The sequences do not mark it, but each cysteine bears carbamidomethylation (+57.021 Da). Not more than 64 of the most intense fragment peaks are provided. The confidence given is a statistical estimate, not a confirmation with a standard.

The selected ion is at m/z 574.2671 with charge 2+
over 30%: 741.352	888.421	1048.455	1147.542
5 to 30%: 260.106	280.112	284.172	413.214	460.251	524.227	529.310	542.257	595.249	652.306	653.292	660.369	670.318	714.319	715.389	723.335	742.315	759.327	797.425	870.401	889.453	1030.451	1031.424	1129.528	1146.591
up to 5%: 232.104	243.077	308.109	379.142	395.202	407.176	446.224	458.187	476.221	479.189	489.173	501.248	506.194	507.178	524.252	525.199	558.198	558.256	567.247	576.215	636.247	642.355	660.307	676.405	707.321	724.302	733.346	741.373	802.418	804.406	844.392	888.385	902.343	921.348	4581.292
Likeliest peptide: VCFAQEEHK (very high, 99%)
Chemical formula: C49H74N14O16S; Theoretical neutral mass: 1146.5128 Da; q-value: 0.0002; Order taken from the database: H8-K9
Ions assigned: b2 260.106; internal CF-CO 280.112; y2 284.172; internal CF 308.109; internal CFA 379.142; y3-H2O 395.202; b3 407.176; y3 413.214; internal AQEE 458.187; y4-H2O 524.252; y4 542.257; y5-H2O 652.306; y5-NH3 653.292; y5 670.318; y6 741.352; y7 888.421; y8-H2O 1030.451; y8-NH3 1031.424; y8 1048.455

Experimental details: Source species: Adineta vaga. Conditions of this sample: material: whole animal soluble protein extract. The digest was prepared with trypsin. The measurements were made on timsTOF Pro.